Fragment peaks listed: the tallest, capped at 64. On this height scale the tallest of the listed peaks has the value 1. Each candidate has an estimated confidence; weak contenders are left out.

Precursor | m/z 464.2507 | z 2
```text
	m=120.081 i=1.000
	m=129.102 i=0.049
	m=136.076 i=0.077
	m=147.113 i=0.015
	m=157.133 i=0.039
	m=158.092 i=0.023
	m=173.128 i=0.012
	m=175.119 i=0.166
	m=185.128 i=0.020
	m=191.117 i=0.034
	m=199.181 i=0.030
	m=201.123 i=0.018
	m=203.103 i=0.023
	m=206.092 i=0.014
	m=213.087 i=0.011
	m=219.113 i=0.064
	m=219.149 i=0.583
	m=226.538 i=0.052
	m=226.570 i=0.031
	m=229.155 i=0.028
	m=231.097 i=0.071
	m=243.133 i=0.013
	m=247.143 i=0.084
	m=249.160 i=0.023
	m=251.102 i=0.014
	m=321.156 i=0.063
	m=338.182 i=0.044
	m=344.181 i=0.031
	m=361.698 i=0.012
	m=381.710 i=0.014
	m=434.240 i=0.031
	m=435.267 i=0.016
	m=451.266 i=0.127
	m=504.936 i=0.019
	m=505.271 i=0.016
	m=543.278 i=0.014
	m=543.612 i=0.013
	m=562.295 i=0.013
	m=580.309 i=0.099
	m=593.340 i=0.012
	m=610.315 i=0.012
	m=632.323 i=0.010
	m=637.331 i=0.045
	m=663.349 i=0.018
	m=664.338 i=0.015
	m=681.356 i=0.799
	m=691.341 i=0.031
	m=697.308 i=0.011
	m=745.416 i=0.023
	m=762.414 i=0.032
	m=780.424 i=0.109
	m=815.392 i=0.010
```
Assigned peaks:
120.081 imm(F)
136.076 imm(Y)
158.092 y1-NH3+
173.128 int VT-CO
175.119 y1+
201.123 int VT
203.103 int TE-CO
213.087 int TE-H2O
219.149 a2+
231.097 int TE
243.133 int EL
247.143 b2+
321.156 y2-NH3+
338.182 y2+
344.181 int TEL
381.710 y6-H2O++
434.240 y3-NH3+
451.266 y3+
562.295 y4-H2O+
580.309 y4+
663.349 y5-H2O+
681.356 y5+
762.414 y6-H2O+
780.424 y6+
Putative peptide: FVTELYR
Certainty: 0.70
Also possible: FVTEIYR (prob. 0.25)
The I/L forms fit the peaks equally well.
Neutral mass: 926.487 Da

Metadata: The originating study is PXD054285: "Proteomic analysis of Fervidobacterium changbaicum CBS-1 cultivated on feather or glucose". Sample source (organism): Fervidobacterium changbaicum. Conditions of this sample: strain: CBS-1; genome: CP026721. Proteins were subjected to digestion with trypsin. For these measurements the instrument was Orbitrap Exploris 480.